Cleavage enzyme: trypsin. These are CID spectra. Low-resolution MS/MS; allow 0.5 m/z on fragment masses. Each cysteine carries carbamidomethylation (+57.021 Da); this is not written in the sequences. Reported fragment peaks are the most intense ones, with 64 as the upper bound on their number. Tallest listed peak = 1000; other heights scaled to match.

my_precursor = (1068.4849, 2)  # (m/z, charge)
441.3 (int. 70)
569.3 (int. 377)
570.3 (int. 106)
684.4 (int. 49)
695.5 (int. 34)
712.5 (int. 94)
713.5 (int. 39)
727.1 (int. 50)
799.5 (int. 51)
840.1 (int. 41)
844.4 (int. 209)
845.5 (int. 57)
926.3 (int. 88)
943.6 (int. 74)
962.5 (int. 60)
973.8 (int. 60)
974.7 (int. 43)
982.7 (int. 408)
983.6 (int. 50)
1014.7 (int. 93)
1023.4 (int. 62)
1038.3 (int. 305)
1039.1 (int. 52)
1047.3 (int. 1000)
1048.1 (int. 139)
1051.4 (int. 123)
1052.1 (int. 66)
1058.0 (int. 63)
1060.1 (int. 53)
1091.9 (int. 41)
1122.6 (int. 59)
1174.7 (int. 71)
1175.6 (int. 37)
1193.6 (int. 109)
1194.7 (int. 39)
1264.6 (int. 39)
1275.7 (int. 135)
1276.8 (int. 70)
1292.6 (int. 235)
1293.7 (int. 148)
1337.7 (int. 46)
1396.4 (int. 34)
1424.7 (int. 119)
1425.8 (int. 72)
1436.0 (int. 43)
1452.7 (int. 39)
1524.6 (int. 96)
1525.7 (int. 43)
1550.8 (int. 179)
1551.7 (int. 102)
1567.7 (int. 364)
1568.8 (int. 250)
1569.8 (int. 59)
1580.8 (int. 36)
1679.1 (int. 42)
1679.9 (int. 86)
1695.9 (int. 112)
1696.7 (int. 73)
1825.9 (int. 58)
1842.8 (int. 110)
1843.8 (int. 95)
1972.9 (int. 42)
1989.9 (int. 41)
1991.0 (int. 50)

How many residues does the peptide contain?
Length: 19 residues.

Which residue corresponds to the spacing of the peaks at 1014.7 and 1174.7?
The match is cysteine (C) with carbamidomethylation: gap 160.0, residue mass 160.0.

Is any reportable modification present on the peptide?
Yes, it bears carbamylation on the N-terminus.

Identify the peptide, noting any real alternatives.
[Carbamyl]-ELGGRGVSYCAVCDGAFFK
ID confidence: 85%

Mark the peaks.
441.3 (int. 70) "y3"
569.3 (int. 377) "y5"
570.3 (int. 106) "y5 iso1"
684.4 (int. 49) "unassigned"
695.5 (int. 34) "b7-NH3"
712.5 (int. 94) "b7"
713.5 (int. 39) "b7 iso1"
727.1 (int. 50) "unassigned"
799.5 (int. 51) "b8"
840.1 (int. 41) "unassigned"
844.4 (int. 209) "y7"
845.5 (int. 57) "y7 iso1"
926.3 (int. 88) "y17²⁺"
943.6 (int. 74) "y8"
962.5 (int. 60) "b9"
973.8 (int. 60) "unassigned"
974.7 (int. 43) "unassigned"
982.7 (int. 408) "y18²⁺"
983.6 (int. 50) "unassigned"
1014.7 (int. 93) "y9"
1023.4 (int. 62) "unassigned"
1038.3 (int. 305) "unassigned"
1039.1 (int. 52) "unassigned"
1047.3 (int. 1000) "unassigned"
1048.1 (int. 139) "unassigned"
1051.4 (int. 123) "unassigned"
1052.1 (int. 66) "unassigned"
1058.0 (int. 63) "unassigned"
1060.1 (int. 53) "unassigned"
1091.9 (int. 41) "unassigned"
1122.6 (int. 59) "b10"
1174.7 (int. 71) "y10"
1175.6 (int. 37) "unassigned"
1193.6 (int. 109) "b11"
1194.7 (int. 39) "b11 iso1"
1264.6 (int. 39) "a12"
1275.7 (int. 135) "b12-NH3"
1276.8 (int. 70) "b12-NH3 iso1"
1292.6 (int. 235) "b12"
1293.7 (int. 148) "b12 iso1"
1337.7 (int. 46) "y11"
1396.4 (int. 34) "unassigned"
1424.7 (int. 119) "y12"
1425.8 (int. 72) "y12 iso1"
1436.0 (int. 43) "unassigned"
1452.7 (int. 39) "b13"
1524.6 (int. 96) "unassigned"
1525.7 (int. 43) "unassigned"
1550.8 (int. 179) "b14-NH3"
1551.7 (int. 102) "b14-NH3 iso1"
1567.7 (int. 364) "b14"
1568.8 (int. 250) "b14 iso1"
1569.8 (int. 59) "unassigned"
1580.8 (int. 36) "y14"
1679.1 (int. 42) "unassigned"
1679.9 (int. 86) "unassigned"
1695.9 (int. 112) "b16"
1696.7 (int. 73) "b16 iso1"
1825.9 (int. 58) "b17-NH3"
1842.8 (int. 110) "b17"
1843.8 (int. 95) "b17 iso1"
1972.9 (int. 42) "b18-NH3"
1989.9 (int. 41) "b18"
1991.0 (int. 50) "b18 iso1"

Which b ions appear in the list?
b7, b8, b9, b10, b11, b12, b13, b14, b16, b17 and b18.

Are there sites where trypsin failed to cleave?
1 altogether: after R5.

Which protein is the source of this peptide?
Thioredoxin reductase (trxB, P80880), residues 126 to 144.